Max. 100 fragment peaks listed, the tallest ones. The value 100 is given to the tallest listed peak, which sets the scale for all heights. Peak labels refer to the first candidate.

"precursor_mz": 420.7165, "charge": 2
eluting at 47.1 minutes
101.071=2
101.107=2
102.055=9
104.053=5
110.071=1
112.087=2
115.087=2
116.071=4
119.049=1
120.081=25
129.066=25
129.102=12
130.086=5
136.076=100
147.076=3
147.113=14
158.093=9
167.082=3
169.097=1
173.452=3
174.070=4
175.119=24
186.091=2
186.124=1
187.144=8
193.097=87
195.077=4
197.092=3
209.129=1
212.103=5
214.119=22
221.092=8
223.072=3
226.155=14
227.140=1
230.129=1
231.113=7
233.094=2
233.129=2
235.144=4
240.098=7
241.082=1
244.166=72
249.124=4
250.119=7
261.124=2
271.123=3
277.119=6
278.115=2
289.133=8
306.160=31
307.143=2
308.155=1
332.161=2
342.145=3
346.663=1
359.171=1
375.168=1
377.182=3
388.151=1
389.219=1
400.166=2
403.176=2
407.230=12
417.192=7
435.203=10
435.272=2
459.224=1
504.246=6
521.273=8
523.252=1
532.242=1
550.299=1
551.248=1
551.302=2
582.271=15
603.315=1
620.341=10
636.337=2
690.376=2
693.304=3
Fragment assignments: 147.113 y_1; 244.166 y_2; 407.230 y_3; 521.273 y_4; 620.341 y_5; 221.092 b_2; 129.102 y_1-H2O; 130.086 y_1-NH3; 226.155 y_2-H2O; 227.140 y_2-NH3; 389.219 y_3-H2O; 504.246 y_4-NH3; 603.315 y_5-NH3; 193.097 a_2; 186.124 int. VN-CO; 214.119 int. VN; 233.129 int. YP-CO; 250.119 int. NY-CO; 261.124 int. YP; 278.115 int. NY; 375.168 int. NYP; 377.182 int. YVN; 101.107 immonium K; 136.076 immonium Y
Leading candidate: GYVNYPK (confident)
Elemental formula: C40H57N9O11
Theoretical neutral mass: 839.4178 Da
Precursor mass error: +0.8 ppm
Cleavages seen: 5 of 6
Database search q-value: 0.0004
Measured neutral mass: 839.418 Da

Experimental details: The material is from Fusobacterium nucleatum subsp. nucleatum ATCC 23726. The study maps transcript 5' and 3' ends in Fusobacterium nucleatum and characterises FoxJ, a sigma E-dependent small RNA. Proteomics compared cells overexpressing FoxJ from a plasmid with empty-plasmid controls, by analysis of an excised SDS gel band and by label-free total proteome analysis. Conditions of this sample: strain: ATCC 23726; material: cells; genome: NZ_CP028109.1. Proteolysis was carried out with trypsin. Fragment spectra were generated by HCD and measured on Orbitrap Fusion.